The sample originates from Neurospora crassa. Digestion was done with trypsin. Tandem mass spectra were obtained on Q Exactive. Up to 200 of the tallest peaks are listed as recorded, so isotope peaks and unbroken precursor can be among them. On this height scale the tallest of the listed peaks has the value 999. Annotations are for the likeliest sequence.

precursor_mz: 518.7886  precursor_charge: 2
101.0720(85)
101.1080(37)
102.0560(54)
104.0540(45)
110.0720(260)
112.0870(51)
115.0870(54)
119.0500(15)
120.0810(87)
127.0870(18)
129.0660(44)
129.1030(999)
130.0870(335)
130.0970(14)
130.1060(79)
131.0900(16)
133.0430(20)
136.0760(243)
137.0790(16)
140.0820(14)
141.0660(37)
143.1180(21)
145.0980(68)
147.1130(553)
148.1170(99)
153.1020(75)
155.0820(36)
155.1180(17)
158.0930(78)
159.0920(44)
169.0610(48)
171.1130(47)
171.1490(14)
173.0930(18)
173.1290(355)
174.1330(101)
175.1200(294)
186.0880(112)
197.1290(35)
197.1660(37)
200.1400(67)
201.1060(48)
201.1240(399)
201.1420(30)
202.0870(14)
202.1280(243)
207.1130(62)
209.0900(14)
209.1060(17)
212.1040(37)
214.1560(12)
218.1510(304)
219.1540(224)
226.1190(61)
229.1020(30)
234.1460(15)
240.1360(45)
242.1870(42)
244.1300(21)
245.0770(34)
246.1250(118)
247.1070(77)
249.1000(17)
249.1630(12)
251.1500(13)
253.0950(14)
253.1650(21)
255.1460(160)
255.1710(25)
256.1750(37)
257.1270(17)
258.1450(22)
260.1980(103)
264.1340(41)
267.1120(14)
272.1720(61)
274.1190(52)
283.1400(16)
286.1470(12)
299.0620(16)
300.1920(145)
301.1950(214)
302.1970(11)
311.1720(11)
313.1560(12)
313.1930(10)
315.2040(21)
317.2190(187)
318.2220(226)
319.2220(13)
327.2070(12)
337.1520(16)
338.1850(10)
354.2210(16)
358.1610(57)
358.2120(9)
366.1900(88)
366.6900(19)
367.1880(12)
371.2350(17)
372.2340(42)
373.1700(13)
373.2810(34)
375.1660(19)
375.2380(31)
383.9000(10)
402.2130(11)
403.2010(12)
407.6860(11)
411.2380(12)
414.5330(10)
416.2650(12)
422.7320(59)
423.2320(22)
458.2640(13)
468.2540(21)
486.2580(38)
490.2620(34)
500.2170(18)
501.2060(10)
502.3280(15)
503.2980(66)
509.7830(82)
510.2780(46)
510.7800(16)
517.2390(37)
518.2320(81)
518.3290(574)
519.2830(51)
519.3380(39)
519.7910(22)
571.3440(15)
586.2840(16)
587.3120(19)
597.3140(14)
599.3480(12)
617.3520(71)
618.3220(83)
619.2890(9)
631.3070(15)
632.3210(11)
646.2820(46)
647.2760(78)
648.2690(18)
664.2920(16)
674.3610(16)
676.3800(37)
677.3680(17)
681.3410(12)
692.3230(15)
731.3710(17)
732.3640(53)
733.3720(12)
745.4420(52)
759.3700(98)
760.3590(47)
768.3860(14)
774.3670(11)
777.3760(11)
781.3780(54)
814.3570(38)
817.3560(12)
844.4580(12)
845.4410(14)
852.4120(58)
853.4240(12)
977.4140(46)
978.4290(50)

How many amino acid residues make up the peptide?
Its length is 8 residues.

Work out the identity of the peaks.
101.0720 → a1
101.1080 → immonium K
102.0560 → immonium E
129.1030 → y1-H2O
130.0870 → y1-NH3
130.1060 → y1-H2O M+1
131.0900 → y1-NH3 M+1
136.0760 → immonium Y
137.0790 → immonium Y M+1
147.1130 → y1
148.1170 → y1 M+1
242.1870 → y2-H2O
260.1980 → y2
264.1340 → a2
274.1190 → b2-H2O
358.1610 → internal DEI
373.1700 → internal KDE
373.2810 → y3
402.2130 → b3-H2O
403.2010 → b3-NH3
486.2580 → internal KDEI
502.3280 → y4
509.7830 → parent-H2O(2+)
510.2780 → parent-NH3(2+)
510.7800 → parent-NH3(2+) M+1
599.3480 → y5-H2O
617.3520 → y5
646.2820 → b5-H2O
647.2760 → b5-NH3
664.2920 → b5
745.4420 → y6
759.3700 → b6-H2O
760.3590 → b6-NH3
777.3760 → b6

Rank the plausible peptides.
QYKDEILK [99%]

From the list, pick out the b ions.
b5 and b6.

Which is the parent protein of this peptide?
dihydrolipoyllysine-residue succinyltransferase (NCU02438, Q7S3Y3), residues 235 to 242.

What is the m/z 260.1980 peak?
Peak at m/z 260.1980, assigned y2: the last 2 residues (LK), charge 1+.

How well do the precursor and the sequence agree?
Using the theoretical m/z of 518.7873, one obtains an error of +2.5 ppm.